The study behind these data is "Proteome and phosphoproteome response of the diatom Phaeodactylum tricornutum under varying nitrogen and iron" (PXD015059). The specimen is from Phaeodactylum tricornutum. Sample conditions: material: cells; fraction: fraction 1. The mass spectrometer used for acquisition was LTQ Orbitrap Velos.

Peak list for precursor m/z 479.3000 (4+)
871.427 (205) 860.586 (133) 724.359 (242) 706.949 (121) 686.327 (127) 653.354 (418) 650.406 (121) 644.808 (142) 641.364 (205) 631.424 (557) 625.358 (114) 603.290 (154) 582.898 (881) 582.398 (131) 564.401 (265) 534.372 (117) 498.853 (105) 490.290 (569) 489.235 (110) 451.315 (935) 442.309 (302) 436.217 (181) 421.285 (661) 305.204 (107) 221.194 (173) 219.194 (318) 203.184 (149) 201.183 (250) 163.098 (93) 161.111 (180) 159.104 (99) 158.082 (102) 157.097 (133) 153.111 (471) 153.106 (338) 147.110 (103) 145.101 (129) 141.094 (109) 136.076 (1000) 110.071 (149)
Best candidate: (+304.21)-GQYPPALK(+304.21)K(+304.21) [near certain]
Modifications: an iTRAQ 8-plex tag on the N-terminus, an iTRAQ 8-plex tag on K8 and an iTRAQ 8-plex tag on K9
Formula: C68[13C]21H148N21[15N]3O21
Intensity explained: 53%
Bonds covered: 7 of 8
Stretches of unproven order: G1-Q2
Matched peaks: [(136.076, "imm Y"), (421.285, "y6^3"), (442.309, "y2^2"), (451.315, "y1"), (490.290, "b2"), (498.853, "y3^2"), (534.372, "y4^2"), (582.898, "y5^2"), (625.358, "a3"), (631.424, "y6^2"), (653.354, "b3")]